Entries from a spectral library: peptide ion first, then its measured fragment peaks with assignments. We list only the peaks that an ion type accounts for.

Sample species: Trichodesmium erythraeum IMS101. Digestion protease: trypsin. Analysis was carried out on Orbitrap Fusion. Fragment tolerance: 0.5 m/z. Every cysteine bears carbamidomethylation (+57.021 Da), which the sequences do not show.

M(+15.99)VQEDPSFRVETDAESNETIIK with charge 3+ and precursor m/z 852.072
147.0 : 23 (y1)
219.0 : 100 (a2)
260.1 : 31 (y2)
355.1 : 18 (y3-H2O)
373.2 : 26 (y3)
375.1 : 23 (b3)
474.2 : 18 (y4)
603.1 : 20 (y5 or b10²⁺)
619.2 : 19 (b5)
716.3 : 16 (b6)
804.3 : 16 (y7)
932.3 : 23 (b8-H2O)
950.4 : 13 (b8)
968.9 : 70 (y17²⁺)
1004.4 : 15 (y9)
1026.4 : 16 (y18²⁺)
1091.5 : 18 (b19²⁺)
1155.0 : 19 (y20²⁺)
1220.5 : 13 (y11)
Reliability: firm

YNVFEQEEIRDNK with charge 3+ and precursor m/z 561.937
129.1 : 33 (y1-H2O)
136.1 : 100 (imm Y)
244.1 : 23 (y2-NH3)
261.1 : 45 (y2)
278.0 : 67 (b2)
455.6 : 43 (b7²⁺)
514.2 : 24 (y4-H2O)
516.7 : 21 (y8²⁺)
781.3 : 79 (b6)
903.3 : 32 (y7)
910.4 : 43 (b7)
1160.6 : 22 (y9)
Reliability: firm